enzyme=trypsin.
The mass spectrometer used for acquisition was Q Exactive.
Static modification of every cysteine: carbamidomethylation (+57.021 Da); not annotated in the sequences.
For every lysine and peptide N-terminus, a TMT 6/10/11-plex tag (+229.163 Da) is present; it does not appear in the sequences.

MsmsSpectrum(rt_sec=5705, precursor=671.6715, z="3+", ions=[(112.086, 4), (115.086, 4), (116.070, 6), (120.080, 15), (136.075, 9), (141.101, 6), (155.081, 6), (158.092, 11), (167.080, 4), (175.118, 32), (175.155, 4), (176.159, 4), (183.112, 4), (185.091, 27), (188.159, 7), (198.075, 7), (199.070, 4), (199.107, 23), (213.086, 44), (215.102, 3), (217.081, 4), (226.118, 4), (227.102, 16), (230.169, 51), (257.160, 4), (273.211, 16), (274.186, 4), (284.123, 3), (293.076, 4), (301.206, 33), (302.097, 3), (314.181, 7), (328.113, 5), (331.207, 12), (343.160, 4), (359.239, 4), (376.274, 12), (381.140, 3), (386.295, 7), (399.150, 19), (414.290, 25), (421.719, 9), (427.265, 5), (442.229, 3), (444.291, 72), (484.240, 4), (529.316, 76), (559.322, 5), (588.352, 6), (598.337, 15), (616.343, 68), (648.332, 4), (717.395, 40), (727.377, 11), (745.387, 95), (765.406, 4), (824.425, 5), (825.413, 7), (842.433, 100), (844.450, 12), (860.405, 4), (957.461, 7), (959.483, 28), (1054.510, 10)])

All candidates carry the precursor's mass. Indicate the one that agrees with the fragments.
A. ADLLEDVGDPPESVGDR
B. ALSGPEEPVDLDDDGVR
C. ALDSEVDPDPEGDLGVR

ALDSEVDPDPEGDLGVR, choice C. The counts of b and y ions that match are 3 for A, 5 for B and 16 for C.

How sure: very strong
Peak labels: immonium R-NH3 at 112.09; y1-NH3+ at 158.09; y1+ at 175.12; internal DP-CO at 185.09; internal SE-H2O at 199.07; internal PE-CO at 199.11; internal DP at 213.09; internal VD at 215.10; internal SE at 217.08; internal PE at 227.10; tag ion at 230.17; y2-NH3+ at 257.16; a1+ at 273.21; y2+ at 274.19; internal PEG at 284.12; b1+ at 301.21; internal EGD at 302.10; y3-NH3+ at 314.18; internal DPD at 328.11; y3+ at 331.21; internal GDLG at 343.16; a2+ at 386.30; internal DPEG at 399.15; b2+ at 414.29; y8++ at 421.72; y4-NH3+ at 427.27; y4+ at 444.29; b3+ at 529.32; y5+ at 559.32; a4+ at 588.35; b4-H2O+ at 598.34; b4+ at 616.34; a5+ at 717.40; b5-H2O+ at 727.38; b5+ at 745.39; y8-H2O+ at 824.43; y8-NH3+ at 825.41; y8+ at 842.43; b6+ at 844.45; y9+ at 957.46; b7+ at 959.48; y10+ at 1054.51